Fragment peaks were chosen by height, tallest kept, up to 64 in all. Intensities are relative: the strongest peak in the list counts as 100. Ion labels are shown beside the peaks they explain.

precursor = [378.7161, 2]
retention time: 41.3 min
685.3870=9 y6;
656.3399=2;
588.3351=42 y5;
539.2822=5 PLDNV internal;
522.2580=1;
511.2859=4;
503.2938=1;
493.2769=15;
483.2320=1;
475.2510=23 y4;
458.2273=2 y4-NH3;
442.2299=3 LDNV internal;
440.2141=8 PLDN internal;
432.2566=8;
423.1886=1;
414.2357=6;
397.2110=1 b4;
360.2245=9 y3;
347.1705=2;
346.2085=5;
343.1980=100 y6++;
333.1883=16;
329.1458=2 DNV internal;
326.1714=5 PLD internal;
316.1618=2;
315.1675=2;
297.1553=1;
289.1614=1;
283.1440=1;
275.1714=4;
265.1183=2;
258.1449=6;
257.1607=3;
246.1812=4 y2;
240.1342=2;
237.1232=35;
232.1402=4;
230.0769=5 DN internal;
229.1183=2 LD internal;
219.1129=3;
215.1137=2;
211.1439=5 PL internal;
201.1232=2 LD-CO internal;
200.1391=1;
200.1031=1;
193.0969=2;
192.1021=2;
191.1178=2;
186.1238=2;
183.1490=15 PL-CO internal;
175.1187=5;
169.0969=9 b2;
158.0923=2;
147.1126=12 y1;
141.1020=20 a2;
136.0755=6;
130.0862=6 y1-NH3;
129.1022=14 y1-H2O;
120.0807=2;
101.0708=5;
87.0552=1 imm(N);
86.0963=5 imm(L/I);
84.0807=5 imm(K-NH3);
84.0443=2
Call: APLDNVK, probability 99%
Elemental formula: C33H57N9O11 | Matched intensity: 66% | Cleavages seen: 6 of 6 | Protein: ABC transporter, substrate-binding protein, family 5 (CLOSTASPAR_00787, C0CUY6) | Position in protein: 329-335 | Organism: [Clostridium] asparagiforme | Order taken from the database: none

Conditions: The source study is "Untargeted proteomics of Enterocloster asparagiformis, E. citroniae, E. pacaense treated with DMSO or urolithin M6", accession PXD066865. Conditions of this sample: material: cell lysate; treatment: vehicle (DMSO); time: 4 h. Proteolysis: trypsin. Which instrument? Orbitrap Fusion.